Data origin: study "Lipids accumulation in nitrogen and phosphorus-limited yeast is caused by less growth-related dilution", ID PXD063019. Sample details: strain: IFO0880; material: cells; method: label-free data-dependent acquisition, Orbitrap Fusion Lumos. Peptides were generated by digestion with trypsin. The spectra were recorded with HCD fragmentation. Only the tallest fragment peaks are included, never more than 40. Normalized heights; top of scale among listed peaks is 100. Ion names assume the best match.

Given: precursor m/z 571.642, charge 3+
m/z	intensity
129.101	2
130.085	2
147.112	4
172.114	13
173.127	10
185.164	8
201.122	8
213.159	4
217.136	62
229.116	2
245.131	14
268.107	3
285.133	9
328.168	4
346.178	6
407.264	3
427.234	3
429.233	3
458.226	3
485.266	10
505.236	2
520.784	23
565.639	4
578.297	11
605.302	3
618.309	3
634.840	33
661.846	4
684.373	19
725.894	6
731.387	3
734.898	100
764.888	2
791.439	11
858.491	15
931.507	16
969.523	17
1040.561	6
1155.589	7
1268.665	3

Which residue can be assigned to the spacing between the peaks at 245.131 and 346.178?
The residue matching the gap of 101.047 is threonine (T), residue mass 101.048.

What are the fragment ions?
147.112 y1+; 407.264 y3+; 969.523 y8+; 485.266 y8++; 1040.561 y9+; 520.784 y9++; 1155.589 y10+; 578.297 y10++; 1268.665 y11+; 634.840 y11++; 684.373 y12++; 734.898 y13++; 791.439 y14++; 245.131 b2+; 346.178 b3+; 129.101 y1-H2O+; 130.085 y1-NH3+; 725.894 y13-H2O++; 328.168 b3-H2O+; 427.234 b4-H2O+; 217.136 a2+; 565.639 precursor-H2O+++; 173.127 TV-CO internal; 185.164 VI-CO internal; 201.122 TV internal; 213.159 VI internal; 229.116 ID internal; 429.233 TVID internal

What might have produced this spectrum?
MITVIDAPGHRDFIK
Estimated confidence: secure